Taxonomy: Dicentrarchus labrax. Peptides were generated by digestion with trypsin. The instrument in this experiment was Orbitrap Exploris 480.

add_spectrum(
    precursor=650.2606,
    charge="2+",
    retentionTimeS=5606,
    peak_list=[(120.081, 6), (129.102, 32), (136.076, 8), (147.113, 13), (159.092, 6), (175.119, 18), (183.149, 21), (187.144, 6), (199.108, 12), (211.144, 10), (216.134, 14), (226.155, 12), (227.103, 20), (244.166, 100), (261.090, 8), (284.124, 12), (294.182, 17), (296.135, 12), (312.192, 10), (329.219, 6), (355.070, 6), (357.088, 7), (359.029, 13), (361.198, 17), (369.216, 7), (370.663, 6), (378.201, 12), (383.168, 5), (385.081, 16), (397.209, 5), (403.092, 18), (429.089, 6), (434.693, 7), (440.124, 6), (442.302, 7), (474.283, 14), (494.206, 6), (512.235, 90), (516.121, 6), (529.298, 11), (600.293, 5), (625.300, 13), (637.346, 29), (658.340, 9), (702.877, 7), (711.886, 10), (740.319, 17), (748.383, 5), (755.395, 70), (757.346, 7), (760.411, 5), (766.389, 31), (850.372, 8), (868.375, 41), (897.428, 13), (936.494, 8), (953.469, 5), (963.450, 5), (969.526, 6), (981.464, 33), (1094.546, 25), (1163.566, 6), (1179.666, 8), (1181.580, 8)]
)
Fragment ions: 175.119: y1+ +R, 361.198: y2+ +W, 474.283: y3+ +L, 637.346: y4+ +Y, 766.389: y5+ +E, 897.428: y6+ +M, 403.092: b4+, 748.383: y5-H2O+, 512.235: y8-H2O++, 385.081: b4-H2O+, 516.121: b5-H2O+, 136.076: Imm-Y, 159.092: Imm-W
Peptide matches:
1. C(pyrocam)DGSMEYLWR | moderate
Observed mass: 1298.507 Da